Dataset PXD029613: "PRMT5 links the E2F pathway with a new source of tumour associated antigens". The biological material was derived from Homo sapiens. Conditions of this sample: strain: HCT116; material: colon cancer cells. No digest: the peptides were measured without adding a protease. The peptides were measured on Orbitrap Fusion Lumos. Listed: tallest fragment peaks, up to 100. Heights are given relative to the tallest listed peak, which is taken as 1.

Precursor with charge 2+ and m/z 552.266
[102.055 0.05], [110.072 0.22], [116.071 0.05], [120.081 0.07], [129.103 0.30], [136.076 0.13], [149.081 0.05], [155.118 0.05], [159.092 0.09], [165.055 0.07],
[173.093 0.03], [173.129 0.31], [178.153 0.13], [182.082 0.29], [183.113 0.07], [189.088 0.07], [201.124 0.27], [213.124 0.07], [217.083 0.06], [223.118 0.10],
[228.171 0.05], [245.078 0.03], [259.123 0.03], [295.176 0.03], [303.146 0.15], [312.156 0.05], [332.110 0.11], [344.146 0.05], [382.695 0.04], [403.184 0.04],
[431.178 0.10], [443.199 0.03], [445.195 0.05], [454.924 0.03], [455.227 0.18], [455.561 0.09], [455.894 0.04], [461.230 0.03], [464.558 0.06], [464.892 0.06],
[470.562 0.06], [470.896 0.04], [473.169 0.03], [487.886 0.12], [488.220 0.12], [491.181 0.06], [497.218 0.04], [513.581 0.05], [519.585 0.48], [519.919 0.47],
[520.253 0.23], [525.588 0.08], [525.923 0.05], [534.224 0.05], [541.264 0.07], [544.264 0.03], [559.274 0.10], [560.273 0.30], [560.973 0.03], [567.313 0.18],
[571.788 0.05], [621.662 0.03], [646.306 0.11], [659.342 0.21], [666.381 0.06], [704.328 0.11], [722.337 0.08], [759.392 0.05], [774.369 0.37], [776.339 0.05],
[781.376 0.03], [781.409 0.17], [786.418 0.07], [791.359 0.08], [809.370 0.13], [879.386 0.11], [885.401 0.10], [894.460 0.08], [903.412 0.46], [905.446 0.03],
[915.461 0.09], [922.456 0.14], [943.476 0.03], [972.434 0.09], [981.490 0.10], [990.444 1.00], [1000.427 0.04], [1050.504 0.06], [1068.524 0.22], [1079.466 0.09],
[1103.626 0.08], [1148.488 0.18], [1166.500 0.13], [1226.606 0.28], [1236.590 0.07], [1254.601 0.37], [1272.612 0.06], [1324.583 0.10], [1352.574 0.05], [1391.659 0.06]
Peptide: LSEDVKSYY
Posterior probability: 99%
Not ruled out: none
Modifications: none | Chemical formula: C50H74N10O18 | Explained intensity: 36% | Backbone bonds with an ion: 7 of 8
Identified fragments: 182.082 (y1) | 560.273 (y4) | 659.342 (y5) | 774.369 (y6) | 903.412 (y7) | 990.444 (y8) | 201.124 (b2) | 445.195 (b4) | 544.264 (b5) | 759.392 (b7) | 922.456 (b8) | 885.401 (y7-H2O) | 972.434 (y8-H2O) | 183.113 (b2-H2O) | 312.156 (b3-H2O) | 173.129 (a2) | 894.460 (a8) | 332.110 (internal SED) | 344.146 (internal EDV) | 431.178 (internal SEDV) | 102.055 (imm E) | 136.076 (imm Y)